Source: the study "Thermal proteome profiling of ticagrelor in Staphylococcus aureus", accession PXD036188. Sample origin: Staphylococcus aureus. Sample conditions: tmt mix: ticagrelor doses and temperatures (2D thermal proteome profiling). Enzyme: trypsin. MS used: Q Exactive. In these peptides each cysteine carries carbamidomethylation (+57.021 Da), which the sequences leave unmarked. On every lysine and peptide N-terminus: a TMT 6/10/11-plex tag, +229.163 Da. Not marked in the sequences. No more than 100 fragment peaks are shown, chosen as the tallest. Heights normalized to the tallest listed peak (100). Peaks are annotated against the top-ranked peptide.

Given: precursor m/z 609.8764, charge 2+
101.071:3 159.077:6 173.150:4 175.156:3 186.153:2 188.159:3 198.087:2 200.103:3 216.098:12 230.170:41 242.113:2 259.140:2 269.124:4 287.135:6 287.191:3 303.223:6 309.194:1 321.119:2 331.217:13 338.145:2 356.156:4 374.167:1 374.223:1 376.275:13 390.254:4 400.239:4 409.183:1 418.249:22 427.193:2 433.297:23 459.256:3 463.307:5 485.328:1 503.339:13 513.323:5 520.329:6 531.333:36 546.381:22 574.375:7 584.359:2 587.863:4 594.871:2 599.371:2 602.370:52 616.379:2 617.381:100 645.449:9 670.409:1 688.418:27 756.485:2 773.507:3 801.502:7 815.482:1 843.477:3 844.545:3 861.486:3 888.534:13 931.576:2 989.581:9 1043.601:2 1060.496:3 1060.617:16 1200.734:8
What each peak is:
376.275 y1 +K
463.307 y2 +S
520.329 y3 +G
617.381 y4 +P
309.194 y4++
688.418 y5 +A
801.502 y6 +L
888.534 y7 +S
331.217 b1 +T
418.249 b2 +S
531.333 b3 +L
602.370 b4 +A
843.477 b7 +PGS
599.371 y4-H2O
670.409 y5-H2O
400.239 b2-H2O
513.323 b3-H2O
584.359 b4-H2O
303.223 a1
390.254 a2
503.339 a3
574.375 a4
815.482 a7
242.113 internal PGS
230.170 cleaved tag
Leading candidate: TSLAPGSK, probability 99%
Mods: only the fixed ones; Elemental formula: C48[13C]8H97N11[15N]2O16; Theoretical neutral mass: 1217.7385 Da; Explained intensity: 68%; Bonds covered: 7 of 7; Protein match: Aconitate hydratase A (acnA, P63433); Protein positions: 475-482